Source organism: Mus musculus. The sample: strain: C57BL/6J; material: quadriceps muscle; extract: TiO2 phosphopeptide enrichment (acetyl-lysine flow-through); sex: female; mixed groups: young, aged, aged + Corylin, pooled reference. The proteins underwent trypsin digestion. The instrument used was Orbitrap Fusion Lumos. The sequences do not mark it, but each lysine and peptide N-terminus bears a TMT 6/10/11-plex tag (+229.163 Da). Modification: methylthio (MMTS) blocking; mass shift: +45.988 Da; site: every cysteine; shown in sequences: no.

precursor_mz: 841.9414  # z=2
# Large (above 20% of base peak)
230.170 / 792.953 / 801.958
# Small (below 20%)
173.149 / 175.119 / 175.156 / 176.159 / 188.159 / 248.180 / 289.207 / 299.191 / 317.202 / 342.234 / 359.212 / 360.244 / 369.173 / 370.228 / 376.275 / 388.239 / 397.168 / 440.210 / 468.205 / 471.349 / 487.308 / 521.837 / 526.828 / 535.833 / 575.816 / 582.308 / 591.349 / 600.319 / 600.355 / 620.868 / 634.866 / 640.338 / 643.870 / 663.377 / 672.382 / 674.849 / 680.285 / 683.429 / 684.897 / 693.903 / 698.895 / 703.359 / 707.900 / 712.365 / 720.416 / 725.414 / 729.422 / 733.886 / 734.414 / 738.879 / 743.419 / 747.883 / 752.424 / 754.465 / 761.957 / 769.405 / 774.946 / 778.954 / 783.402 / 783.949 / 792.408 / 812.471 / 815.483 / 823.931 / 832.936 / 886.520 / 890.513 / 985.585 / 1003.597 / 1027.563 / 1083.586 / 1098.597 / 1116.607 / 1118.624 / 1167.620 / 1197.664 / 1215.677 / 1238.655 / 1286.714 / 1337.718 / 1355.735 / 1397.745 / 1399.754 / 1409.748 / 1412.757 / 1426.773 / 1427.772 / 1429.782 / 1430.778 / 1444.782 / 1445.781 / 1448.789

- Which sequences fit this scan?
  S(+79.97)APDLKESGAAV - 0.99

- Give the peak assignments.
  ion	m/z
intact tag	230.17
a1	369.17
b2-H3PO4	370.23
b1	397.17
a2	440.21
b2	468.21
int(LK)	471.35
int(KE)	487.31
b6-H3PO4²⁺	526.83
b6²⁺	575.82
b4-H3PO4	582.31
b7-H3PO4²⁺	591.35
b8-H3PO4²⁺	634.87
b7²⁺	640.34
b9-H3PO4²⁺	663.38
b8-H2O²⁺	674.85
b4	680.29
int(PDLK)	683.43
b10-H3PO4²⁺	698.90
b9-H2O²⁺	703.36
b9²⁺	712.37
b11-H3PO4²⁺	734.41
b10-H2O²⁺	738.88
b10²⁺	747.88
b11²⁺	783.40
parent-H3PO4²⁺	792.95
int(PDLKE)	812.47
parent-H2O²⁺	832.94
y7	890.51
y8-H2O	985.59
y8	1003.60
y9	1118.62
y10-H2O	1197.66
y10	1215.68
y11	1286.71

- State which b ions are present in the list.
  b1, b2, b4, b6, b7, b9, b10 and b11.

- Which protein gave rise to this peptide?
  Kinesin-like protein KIF1C (Kif1c, O35071), residues 1089 to 1100.